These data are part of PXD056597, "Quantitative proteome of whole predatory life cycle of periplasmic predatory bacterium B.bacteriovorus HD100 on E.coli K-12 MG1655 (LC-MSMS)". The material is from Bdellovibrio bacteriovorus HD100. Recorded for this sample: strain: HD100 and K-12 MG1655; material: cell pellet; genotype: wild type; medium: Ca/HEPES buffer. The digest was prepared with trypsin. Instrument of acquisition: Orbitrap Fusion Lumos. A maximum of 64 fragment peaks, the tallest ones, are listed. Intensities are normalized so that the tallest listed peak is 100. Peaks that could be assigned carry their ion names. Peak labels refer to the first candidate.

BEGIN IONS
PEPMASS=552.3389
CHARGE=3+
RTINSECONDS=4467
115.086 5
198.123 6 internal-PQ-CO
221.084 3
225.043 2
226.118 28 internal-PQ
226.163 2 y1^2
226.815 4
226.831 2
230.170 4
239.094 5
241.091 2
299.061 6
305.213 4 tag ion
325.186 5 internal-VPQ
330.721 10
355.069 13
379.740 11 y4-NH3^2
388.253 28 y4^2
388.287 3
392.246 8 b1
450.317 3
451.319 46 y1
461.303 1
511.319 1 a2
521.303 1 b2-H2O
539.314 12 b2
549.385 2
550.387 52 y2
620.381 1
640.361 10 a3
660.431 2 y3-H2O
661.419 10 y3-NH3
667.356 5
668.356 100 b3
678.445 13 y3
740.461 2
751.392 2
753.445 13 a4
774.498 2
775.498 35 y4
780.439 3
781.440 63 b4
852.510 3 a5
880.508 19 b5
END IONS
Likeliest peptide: [TMTpro]-SFEIVPQVK[TMTpro] (prob. 99%)
Chemical formula: C65[13C]14H129N13[15N]4O20; Precursor error: -0.1 ppm; Share of listed intensity explained: 85%; Bonds covered: 8 of 8; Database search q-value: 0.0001; Residues whose order the peaks leave open: none